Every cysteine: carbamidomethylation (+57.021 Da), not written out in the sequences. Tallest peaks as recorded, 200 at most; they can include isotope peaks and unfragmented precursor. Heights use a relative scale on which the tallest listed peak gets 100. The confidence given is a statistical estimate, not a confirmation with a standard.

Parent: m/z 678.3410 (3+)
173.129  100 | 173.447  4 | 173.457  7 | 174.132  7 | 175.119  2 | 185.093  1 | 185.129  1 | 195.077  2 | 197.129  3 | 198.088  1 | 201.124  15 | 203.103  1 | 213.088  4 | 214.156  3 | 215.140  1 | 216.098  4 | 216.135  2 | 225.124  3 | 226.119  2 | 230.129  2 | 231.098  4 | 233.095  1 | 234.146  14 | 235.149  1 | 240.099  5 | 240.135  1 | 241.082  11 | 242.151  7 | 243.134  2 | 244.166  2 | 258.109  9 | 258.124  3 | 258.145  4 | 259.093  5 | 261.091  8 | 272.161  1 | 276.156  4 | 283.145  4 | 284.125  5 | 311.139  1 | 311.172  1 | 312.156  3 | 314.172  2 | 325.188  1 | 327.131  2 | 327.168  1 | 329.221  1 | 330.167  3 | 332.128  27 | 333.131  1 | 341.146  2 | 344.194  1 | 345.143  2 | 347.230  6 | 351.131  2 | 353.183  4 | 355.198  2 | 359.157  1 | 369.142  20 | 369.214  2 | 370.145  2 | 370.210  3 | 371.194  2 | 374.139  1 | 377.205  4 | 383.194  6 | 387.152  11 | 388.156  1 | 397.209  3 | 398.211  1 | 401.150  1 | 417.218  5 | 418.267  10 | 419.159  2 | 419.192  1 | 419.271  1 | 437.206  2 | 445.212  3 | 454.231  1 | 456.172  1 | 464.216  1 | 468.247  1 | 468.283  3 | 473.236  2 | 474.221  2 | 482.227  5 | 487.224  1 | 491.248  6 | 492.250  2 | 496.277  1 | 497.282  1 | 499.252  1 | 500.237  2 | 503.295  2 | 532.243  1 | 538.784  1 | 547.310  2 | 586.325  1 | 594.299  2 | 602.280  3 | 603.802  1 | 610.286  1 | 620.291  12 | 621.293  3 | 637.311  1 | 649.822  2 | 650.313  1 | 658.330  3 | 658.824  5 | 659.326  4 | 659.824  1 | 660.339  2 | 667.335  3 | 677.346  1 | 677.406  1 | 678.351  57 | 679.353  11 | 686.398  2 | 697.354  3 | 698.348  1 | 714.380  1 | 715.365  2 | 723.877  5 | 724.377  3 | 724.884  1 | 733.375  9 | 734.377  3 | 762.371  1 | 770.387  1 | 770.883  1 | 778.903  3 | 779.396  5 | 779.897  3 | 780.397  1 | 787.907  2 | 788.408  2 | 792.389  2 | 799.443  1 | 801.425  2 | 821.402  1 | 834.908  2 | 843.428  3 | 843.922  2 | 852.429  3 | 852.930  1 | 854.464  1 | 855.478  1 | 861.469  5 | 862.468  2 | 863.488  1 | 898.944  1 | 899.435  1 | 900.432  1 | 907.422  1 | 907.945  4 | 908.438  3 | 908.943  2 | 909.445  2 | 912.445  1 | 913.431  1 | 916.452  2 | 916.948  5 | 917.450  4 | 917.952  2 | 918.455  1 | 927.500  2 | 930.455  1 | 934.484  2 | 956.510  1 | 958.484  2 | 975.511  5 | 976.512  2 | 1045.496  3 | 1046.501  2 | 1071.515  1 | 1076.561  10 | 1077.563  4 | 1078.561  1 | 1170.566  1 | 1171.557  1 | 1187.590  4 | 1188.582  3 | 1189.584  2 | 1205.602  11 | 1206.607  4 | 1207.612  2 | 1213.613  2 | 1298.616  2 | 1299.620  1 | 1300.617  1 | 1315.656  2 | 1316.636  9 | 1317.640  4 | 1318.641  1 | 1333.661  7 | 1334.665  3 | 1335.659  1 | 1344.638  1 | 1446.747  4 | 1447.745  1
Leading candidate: SIEEQLQETNKIENTEK [almost certain]
Modified residues: none; Theoretical neutral mass: 2031.9960 Da; Matched intensity: 58%; Observed mass: 2032.001 Da; Order taken from the database: S1-I2, E16-K17
Fragment matches: 173.13 a2, 174.13 a2 iso1, 198.09 internal TN-18, 201.12 b2, 203.10 internal ET-28, 213.09 internal ET-18, 214.16 internal QL-28, 215.14 internal IE-28, 216.10 internal TN, 225.12 internal IE-18, 231.10 internal ET, 240.10 internal EQ-18, 241.08 internal EE-18, 242.15 internal QL, 243.13 internal IE, 258.11 internal EQ, 258.15 y2-18, 259.09 internal EE, 276.16 y2, 312.16 b3-18, 327.13 internal ETN-18, 330.17 b3, 341.15 internal QET-18, 344.19 internal TNK, 345.14 internal ETN, 353.18 internal EQL-18, 359.16 internal QET, 369.14 internal EEQ-18, 370.15 internal EEQ-18 iso1, 370.21 internal QLQ, 371.19 internal EQL, 377.21 y3, 387.15 internal EEQ, 388.16 internal EEQ iso1, 473.24 y4-18, 474.22 y4-17, 491.25 y4, 492.25 y4 iso1, 499.25 internal EQLQ, 500.24 internal IEEQ, 538.78 y9^2, 594.30 y10-18^2, 602.28 y5-18, 620.29 y5, 621.29 y5 iso1, 658.33 y11-18^2, 658.82 y11-17^2, 659.33 y11-17^2 iso1, 659.82 y11-17^2 iso2, 667.34 y11^2, 715.37 y6-18, 723.88 y12^2, 724.38 y12^2 iso1, 724.88 y12^2 iso2, 733.38 y6, 734.38 y6 iso1, 778.90 y13-18^2, 779.40 y13-17^2, 779.90 y13-17^2 iso1, 780.40 y13-17^2 iso2, 787.91 y13^2, 788.41 y13^2 iso1, 843.43 y14-18^2, 852.43 y14^2, 852.93 y14^2 iso1, 861.47 y7, 862.47 y7 iso1, 907.95 y15-18^2, 916.95 y15^2, 917.45 y15^2 iso1, 917.95 y15^2 iso2, 918.46 y15^2 iso3, 958.48 y8-17, 975.51 y8, 976.51 y8 iso1, 1076.56 y9, 1077.56 y9 iso1, 1078.56 y9 iso2, 1187.59 y10-18, 1205.60 y10, 1206.61 y10 iso1, 1207.61 y10 iso2, 1315.66 y11-18, 1316.64 y11-17, 1317.64 y11-17 iso1, 1318.64 y11-17 iso2, 1333.66 y11, 1334.67 y11 iso1, 1335.66 y11 iso2, 1446.75 y12, 1447.75 y12 iso1

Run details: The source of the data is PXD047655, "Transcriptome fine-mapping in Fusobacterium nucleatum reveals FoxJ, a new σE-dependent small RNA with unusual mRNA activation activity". The sample derives from Fusobacterium nucleatum subsp. nucleatum ATCC 23726. Recorded for this sample: strain: ATCC 23726; material: cells; genome: NZ_CP028109.1. Protease for the digest: trypsin. Setup: Orbitrap Fusion, HCD.